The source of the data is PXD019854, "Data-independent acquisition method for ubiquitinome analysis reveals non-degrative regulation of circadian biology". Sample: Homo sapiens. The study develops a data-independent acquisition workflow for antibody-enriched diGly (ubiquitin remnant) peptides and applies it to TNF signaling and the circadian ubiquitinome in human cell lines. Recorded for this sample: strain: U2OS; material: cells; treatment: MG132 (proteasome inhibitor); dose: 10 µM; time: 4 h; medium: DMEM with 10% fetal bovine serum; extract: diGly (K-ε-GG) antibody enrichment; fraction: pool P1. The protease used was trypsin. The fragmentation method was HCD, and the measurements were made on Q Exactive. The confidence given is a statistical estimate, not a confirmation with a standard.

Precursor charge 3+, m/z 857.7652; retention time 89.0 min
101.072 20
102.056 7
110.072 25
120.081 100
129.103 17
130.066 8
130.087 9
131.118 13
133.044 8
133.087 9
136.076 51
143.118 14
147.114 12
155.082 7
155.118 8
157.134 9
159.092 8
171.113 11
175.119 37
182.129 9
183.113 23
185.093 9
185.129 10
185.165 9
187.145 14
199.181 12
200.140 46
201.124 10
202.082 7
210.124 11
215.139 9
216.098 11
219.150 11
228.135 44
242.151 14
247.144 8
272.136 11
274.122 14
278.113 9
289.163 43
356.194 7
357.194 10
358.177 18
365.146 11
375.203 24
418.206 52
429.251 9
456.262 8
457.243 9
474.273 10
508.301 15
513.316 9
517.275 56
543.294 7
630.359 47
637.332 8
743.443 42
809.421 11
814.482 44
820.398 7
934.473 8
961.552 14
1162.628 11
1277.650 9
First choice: QVFVSYNLQNTDSNFALLVENR [99%]
Chemical formula: C114H175N31O37
Error: -1.1 ppm
Backbone bonds with an ion: 13 of 21
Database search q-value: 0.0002
From protein: Proteasome assembly chaperone 4 (PSMG4, Q5JS54)
Location: 90-111
Species: Homo sapiens
Residues whose order the peaks leave open: Q1-V2, S5-T11, S13-N14
Interpreted peaks:
a(1)	101.072
imm(E)	102.056
imm(F)	120.081
imm(Y)	136.076
internal AL-28	157.134
y(1)	175.119
internal AL	185.129
a(2)	200.140
internal SN	202.082
b(2)-18	210.124
internal NT	216.098
internal VF-28	219.150
b(2)	228.135
internal LQ	242.151
internal VF	247.144
y(2)-17	272.136
internal YN	278.113
y(2)	289.163
internal NLQ	356.194
b(3)-18	357.194
b(3)-17	358.177
internal SYN	365.146
b(3)	375.203
y(3)	418.206
b(4)-18	456.262
b(4)-17	457.243
b(4)	474.273
y(4)	517.275
b(5)-18	543.294
y(5)	630.359
y(6)	743.443
y(7)	814.482
b(7)-18	820.398
b(8)-17	934.473
y(8)	961.552
y(10)	1162.628
y(11)	1277.650